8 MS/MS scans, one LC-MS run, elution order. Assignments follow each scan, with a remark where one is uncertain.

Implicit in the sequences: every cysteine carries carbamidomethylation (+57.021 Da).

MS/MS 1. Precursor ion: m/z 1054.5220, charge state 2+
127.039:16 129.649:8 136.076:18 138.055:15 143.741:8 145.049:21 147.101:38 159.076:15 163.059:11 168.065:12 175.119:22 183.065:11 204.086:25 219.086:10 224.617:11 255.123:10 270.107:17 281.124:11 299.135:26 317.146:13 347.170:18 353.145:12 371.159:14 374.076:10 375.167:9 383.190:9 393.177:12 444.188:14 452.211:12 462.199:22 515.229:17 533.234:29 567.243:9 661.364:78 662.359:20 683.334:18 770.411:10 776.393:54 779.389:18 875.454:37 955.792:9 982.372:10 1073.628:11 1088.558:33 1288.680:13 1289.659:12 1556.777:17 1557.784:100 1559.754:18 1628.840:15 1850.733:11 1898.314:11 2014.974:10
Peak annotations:
175.119  y1 +R
661.364  y6
776.393  y7 +N(deam)
875.454  y8 +V
1088.558  y10 +NV
1288.680  y12 +TV
1557.784  y15 +PGD
779.389  y15^2
1628.840  y16 +A
159.076  b2 +SA
317.146  b4 +GT
299.135  b4-H2O
462.199  b5-H2O
533.234  b6-H2O
270.107  internal PGD
393.177  internal AGTY
136.076  imm(Y)
Best candidate: SAGTYAPGDTVNVVN(deam)GQSTLR
Confidence in the match: 99%

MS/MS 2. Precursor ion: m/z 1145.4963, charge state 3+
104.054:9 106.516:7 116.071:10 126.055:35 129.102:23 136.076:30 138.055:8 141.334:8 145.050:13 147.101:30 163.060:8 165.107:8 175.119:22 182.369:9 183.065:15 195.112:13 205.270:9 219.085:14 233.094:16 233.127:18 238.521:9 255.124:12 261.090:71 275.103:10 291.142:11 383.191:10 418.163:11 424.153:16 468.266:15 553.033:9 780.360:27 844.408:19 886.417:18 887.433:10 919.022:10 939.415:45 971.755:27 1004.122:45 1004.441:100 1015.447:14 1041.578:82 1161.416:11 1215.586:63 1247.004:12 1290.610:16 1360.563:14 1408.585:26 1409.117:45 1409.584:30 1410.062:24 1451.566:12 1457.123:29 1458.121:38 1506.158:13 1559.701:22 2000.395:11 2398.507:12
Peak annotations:
175.119  y1 +R
468.266  y4 +HGV
886.417  y8
1015.447  y9 +E
1290.610  y11 +KF
1559.701  y14 +PGD
780.360  y14^2
844.408  y15^2 +K
1408.585  y25^2
1457.123  y26^2 +P
261.090  b2 +ME
424.153  b3 +Y
1410.062  b25-H2O^2
233.094  a2
104.054  imm(M)
136.076  imm(Y)
Best candidate: MEYPPPPMGEDDEEEKPGDKFEGTMEHGVR picked at isotope +1
Confidence in the match: 90%

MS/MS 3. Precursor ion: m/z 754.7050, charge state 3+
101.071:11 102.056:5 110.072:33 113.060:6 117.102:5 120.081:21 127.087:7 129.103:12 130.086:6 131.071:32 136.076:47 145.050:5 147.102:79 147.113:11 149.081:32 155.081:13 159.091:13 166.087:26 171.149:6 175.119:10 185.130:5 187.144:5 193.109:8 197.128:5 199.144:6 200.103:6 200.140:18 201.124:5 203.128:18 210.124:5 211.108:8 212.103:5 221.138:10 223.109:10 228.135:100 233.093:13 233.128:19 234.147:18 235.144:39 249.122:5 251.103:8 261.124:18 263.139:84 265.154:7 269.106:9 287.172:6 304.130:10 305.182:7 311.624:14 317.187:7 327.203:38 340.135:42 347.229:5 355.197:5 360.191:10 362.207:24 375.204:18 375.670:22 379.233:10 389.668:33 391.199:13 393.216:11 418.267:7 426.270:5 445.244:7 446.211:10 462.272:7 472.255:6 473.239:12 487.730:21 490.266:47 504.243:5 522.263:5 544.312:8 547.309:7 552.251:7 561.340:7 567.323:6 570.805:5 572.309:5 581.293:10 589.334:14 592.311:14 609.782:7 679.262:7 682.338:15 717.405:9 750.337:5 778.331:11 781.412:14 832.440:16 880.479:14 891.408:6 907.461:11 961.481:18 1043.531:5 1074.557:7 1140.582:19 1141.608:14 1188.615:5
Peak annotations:
147.113  y1 +K
234.147  y2 +S
305.182  y3 +A
581.293  y5 +FE
682.338  y6 +T
781.412  y7 +V
880.479  y8 +V
1043.531  y9 +Y
570.805  y10^2 +P
269.106  b2 +HM
311.624  b5^2 +SEH
679.262  b6 +G
340.135  b6^2
778.331  b7 +V
389.668  b7^2
891.408  b8 +L
446.211  b8^2
609.782  b11^2 +TEP
129.103  y1-H2O
130.086  y1-NH3
287.172  y3-H2O
487.730  b9-H2O^2
552.251  b10-H2O^2
750.337  a7
360.191  internal PYV
362.207  internal YVV
102.056  imm(E)
110.072  imm(H)
120.081  imm(F)
136.076  imm(Y)
Best candidate: HMSEHGVLTEPYVVTFEASK picked at isotope +1
Confidence in the match: 99%

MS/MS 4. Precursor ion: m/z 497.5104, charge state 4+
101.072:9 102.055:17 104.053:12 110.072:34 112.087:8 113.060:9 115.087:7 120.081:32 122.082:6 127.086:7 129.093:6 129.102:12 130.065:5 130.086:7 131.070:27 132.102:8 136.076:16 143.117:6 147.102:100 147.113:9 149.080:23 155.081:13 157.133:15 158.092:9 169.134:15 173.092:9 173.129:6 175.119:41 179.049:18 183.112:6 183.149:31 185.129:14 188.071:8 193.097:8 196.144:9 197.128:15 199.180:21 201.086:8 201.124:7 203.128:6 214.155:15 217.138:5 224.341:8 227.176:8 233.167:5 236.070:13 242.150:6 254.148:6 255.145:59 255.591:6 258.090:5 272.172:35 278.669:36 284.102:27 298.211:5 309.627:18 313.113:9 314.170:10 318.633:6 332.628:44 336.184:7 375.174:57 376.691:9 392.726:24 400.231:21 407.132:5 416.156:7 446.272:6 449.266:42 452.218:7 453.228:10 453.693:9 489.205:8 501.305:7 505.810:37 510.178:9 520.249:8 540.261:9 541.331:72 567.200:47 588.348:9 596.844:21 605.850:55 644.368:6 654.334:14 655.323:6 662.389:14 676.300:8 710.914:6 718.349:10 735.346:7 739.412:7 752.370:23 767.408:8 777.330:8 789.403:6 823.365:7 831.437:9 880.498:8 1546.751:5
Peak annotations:
175.119  y1 +R
400.231  y4 +PAG
278.669  y5^2 +R
336.184  y6^2 +D
392.726  y7^2 +L
449.266  y8^2 +L
505.810  y9^2 +L
541.331  y10^2 +A
605.850  y11^2 +E
662.389  y12^2 +I
710.914  y13^2 +P
258.090  b2 +PC
510.178  b4 +HD
255.591  b4^2
567.200  b5 +G
284.102  b5^2
332.628  b6^2 +P
777.330  b7 +I
453.693  b8^2 +E
489.205  b9^2 +A
158.092  y1-NH3
654.334  y6-NH3
767.408  y7-NH3
880.498  y8-NH3
596.844  y11-H2O^2
298.211  internal ALL
314.170  internal IEA
102.055  imm(E)
110.072  imm(H)
112.087  imm(R-NH3)
Best candidate: PCHDGPIEALLLDRPAGR
Confidence in the match: 99%

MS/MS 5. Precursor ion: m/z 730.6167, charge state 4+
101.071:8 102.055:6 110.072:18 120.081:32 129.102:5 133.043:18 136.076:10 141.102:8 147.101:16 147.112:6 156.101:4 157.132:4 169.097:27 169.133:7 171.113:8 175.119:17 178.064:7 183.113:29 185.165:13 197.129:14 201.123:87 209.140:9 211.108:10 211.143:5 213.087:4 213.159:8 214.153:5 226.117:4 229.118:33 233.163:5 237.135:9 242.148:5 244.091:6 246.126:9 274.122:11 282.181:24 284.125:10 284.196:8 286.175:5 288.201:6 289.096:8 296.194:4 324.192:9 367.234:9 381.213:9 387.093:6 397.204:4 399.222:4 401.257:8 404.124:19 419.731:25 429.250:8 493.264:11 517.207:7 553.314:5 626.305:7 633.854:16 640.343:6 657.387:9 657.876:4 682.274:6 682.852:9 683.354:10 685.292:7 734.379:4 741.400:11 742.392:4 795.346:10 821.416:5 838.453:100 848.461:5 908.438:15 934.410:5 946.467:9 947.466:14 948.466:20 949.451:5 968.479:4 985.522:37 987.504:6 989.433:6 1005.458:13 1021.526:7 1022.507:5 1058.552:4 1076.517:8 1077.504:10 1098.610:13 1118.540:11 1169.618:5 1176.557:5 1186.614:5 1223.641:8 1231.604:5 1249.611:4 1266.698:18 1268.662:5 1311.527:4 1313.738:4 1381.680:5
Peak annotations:
175.119  y1 +R
288.201  y2 +L
553.314  y4 +HQ
640.343  y5 +S
741.400  y6 +T
838.453  y7 +P
419.731  y7^2
985.522  y8 +F
493.264  y8^2
1098.610  y9 +L
1266.698  y11 +PA
633.854  y11^2
229.118  b2 +EV
399.222  b4 +LG
821.416  y7-NH3
682.852  y12-NH3^2
211.108  b2-H2O
324.192  b3-H2O
381.213  b4-H2O
934.410  b9-H2O
1005.458  b10-H2O
1118.540  b11-H2O
102.055  a1
201.123  a2
141.102  internal PA-CO
169.097  internal PA
171.113  internal LG
185.165  internal VL-CO
213.087  internal DP
213.159  internal VL
214.153  internal QL-CO
242.148  internal QL
244.091  internal QD
246.126  internal LC-CO
274.122  internal LC
282.181  internal PAL
284.125  internal DPA
289.096  internal CQ
404.124  internal CQD
429.250  internal PALF
517.207  internal LCQD
101.071  imm(Q)
110.072  imm(H)
120.081  imm(F)
133.043  imm(C(cam))
683.354  y12-NH3^2+i
Best candidate: EVLGANAHCALLCQDPALFPTSHQLR picked at isotope +1
Confidence in the match: 90%

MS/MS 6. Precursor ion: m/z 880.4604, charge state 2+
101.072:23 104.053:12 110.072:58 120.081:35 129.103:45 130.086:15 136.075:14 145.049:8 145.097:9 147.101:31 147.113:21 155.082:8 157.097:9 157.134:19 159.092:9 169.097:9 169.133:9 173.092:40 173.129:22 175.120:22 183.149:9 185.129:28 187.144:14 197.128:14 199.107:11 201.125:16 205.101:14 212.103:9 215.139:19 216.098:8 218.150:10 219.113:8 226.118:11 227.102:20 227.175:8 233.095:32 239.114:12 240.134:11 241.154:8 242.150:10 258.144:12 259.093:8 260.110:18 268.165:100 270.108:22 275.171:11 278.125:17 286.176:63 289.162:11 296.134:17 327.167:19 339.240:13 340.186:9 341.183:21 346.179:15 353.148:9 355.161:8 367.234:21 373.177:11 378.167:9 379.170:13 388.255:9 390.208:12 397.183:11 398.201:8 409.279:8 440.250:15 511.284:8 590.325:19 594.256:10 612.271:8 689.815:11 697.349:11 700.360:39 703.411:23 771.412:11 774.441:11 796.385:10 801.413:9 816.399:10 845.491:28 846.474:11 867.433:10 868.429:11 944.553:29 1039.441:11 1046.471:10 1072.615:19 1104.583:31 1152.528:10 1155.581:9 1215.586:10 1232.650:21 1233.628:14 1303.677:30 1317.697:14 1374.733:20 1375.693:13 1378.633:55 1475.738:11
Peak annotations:
147.113  y1 +K
275.171  y2 +Q
388.255  y3 +L
296.134  b3 +ASH
397.183  b4 +T
612.271  b6 +SQ
796.385  b8 +LA
867.433  b9 +A
129.103  y1-H2O
130.086  y1-NH3
258.144  y2-NH3
278.125  b3-H2O
379.170  b4-H2O
594.256  b6-H2O
101.072  imm(Q)
110.072  imm(H)
120.081  imm(F)
868.429  b9+i
Best candidate: ASHTSQLAAFVEELQK picked at isotope +1
Confidence in the match: 90%

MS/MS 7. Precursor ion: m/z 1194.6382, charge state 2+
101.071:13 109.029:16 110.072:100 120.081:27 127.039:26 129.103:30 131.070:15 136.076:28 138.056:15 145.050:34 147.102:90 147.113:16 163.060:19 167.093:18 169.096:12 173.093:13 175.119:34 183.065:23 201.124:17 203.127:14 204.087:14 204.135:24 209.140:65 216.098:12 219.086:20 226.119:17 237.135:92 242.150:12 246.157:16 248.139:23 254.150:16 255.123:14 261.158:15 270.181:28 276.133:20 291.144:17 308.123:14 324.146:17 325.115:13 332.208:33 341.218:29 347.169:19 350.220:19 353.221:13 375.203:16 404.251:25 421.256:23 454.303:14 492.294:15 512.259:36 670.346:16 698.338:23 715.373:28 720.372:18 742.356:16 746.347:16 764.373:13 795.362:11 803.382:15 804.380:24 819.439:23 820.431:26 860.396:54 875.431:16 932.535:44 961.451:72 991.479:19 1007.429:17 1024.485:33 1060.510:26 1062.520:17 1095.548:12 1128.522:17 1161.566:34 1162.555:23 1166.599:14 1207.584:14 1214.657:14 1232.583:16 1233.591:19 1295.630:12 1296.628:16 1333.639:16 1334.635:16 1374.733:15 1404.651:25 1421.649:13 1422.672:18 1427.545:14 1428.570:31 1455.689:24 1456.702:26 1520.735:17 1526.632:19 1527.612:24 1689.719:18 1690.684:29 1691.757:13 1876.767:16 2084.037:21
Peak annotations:
147.113  y1 +K
204.135  y2 +G
404.251  y4 +TV
1207.584  y12
1422.672  y14 +TN
270.181  b3 +GVL
341.218  b4 +A
454.303  b5 +L
1404.651  y14-H2O
129.103  a2
101.071  imm(Q)
Best candidate: GVLALQTIAVTNQDTSGN(deam)TVTVGK
Confidence in the match: 25%
Next best: GVLALQTIAVTNQ(deam)DTSGNTVTVGK (25%); anything else (50%)
Localization is not certain.

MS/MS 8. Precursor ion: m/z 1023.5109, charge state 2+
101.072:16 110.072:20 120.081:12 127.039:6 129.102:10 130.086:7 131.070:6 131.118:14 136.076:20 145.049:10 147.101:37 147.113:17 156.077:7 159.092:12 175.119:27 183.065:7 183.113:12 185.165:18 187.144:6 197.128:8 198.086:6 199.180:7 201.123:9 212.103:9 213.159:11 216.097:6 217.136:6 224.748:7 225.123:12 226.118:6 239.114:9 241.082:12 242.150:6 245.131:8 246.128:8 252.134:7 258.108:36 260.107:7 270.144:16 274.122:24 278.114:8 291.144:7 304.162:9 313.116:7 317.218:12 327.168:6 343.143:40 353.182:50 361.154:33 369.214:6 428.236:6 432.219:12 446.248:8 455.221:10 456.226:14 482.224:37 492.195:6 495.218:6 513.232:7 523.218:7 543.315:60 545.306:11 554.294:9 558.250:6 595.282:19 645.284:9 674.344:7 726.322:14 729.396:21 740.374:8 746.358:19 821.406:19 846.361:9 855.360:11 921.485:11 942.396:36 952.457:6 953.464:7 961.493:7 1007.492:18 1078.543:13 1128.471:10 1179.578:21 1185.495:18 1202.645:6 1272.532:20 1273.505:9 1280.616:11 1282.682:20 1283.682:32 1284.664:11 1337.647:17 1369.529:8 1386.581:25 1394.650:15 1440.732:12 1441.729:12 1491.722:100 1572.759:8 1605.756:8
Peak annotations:
147.113  y1 +K
317.218  y3 +GL
543.315  y5 +PE
729.396  y6 +W
1441.729  y13
1572.759  y14 +M
274.122  b2 +IC
361.154  b3 +S
129.102  y1-H2O
130.086  y1-NH3
343.143  b3-H2O
456.226  b4-H2O
246.128  a2
327.168  internal PTQ
492.195  internal CSIM
101.072  imm(Q)
159.092  imm(W)
Best candidate: ICSIMGTPTQQ(deam)VWPEGLK
Confidence in the match: 45%
Next best: ICSIMGTPTQ(deam)QVWPEGLK (40%); ICSIMGTPTQQVWPEGLK picked at isotope +1 (5%)

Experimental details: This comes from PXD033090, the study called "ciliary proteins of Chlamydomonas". Sampled organism(s): Chlamydomonas reinhardtii. Sample conditions: strain: 21gr (CC-1690, mt+); genotype: wild type; material: cilia. Protease for the digest: trypsin. The peptide ions were fragmented by HCD; the mass spectrometer was Q Exactive HF.